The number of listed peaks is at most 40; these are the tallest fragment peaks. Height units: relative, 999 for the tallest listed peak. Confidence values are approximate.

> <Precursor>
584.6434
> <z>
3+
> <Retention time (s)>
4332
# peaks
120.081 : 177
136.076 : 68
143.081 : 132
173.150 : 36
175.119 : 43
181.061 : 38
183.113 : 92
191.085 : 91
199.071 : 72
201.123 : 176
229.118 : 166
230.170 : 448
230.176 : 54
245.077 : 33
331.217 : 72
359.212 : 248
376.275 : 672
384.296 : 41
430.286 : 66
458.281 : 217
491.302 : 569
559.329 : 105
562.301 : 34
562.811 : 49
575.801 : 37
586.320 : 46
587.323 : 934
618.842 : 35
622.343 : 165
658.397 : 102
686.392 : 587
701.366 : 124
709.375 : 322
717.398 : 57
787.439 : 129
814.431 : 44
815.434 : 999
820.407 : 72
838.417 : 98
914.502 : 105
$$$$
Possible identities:
- (tmt)-EVEVEVESMDK(tmt)	0.99
Precursor mass error: +1.1 ppm | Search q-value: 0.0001 | Species: Homo sapiens | Measured neutral mass: 1750.908 Da
Interpreted peaks: 201.123 = int. VE-CO, 229.118 = int. VE, 230.170 = tag ion, 331.217 = a1, 359.212 = b1, 376.275 = y1, 430.286 = a2, 458.281 = b2, 491.302 = y2, 559.329 = a3, 587.323 = b3, 622.343 = y3, 658.397 = a4, 686.392 = b4, 709.375 = y4, 787.439 = a5, 815.434 = b5, 820.407 = y5-H2O, 838.417 = y5, 914.502 = b6

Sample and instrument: The sample material stems from Homo sapiens. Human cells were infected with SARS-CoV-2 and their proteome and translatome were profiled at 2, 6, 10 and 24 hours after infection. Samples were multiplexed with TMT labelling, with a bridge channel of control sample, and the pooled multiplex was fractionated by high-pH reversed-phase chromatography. Sample conditions: run type: fraction series; material: cells; fraction: 1. Protease: trypsin. Setup: Q Exactive HF, HCD.